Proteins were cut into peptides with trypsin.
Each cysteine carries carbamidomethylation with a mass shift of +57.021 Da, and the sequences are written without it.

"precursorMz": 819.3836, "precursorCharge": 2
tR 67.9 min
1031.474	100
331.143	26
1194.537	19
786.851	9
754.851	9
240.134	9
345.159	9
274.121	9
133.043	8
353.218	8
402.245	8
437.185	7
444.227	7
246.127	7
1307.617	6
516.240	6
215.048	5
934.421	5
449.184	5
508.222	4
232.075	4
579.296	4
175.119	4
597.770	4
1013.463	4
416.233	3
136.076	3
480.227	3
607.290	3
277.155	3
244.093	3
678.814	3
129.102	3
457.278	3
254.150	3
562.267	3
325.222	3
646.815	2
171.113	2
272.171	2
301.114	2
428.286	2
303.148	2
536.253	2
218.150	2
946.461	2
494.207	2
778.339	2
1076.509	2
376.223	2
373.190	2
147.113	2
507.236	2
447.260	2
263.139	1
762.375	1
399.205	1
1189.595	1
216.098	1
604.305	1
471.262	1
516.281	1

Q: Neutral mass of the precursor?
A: (m/z − 1.00728) × 2 = 1636.753 Da.

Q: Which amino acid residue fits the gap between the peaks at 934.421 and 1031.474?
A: Gap 97.053: proline (P), residue mass 97.053.

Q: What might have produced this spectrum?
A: VACLYPDGGTSDVQR
Assignment confidence: 99%

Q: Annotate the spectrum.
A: 133.043 (imm. C(cam)), 136.076 (imm. Y), 171.113 (b2), 175.119 (y1), 216.098 (int. GGT), 232.075 (int. AC), 246.127 (int. CL-CO), 274.121 (int. CL), 277.155 (int. LY), 303.148 (a3), 331.143 (b3), 345.159 (int. ACL), 402.245 (y3), 416.233 (a4), 437.185 (int. CLY), 444.227 (b4), 507.236 (y10-H2O++), 508.222 (int. ACLY), 516.240 (y10++), 579.296 (a5), 597.770 (y11++), 604.305 (y5), 607.290 (b5), 762.375 (y7), 934.421 (y9), 1013.463 (y10-H2O), 1031.474 (y10), 1194.537 (y11), 1307.617 (y12)

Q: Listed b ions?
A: b2, b3, b4 and b5.

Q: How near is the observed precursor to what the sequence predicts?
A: Calculated m/z 819.3830 implies an error of +0.7 ppm.

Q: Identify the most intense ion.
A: For m/z 1031.474, the assignment is y10: the last 10 residues (PDGGTSDVQR), charge 1+.

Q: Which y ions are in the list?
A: y1, y3, y5, y7, y9, y10, y11 and y12.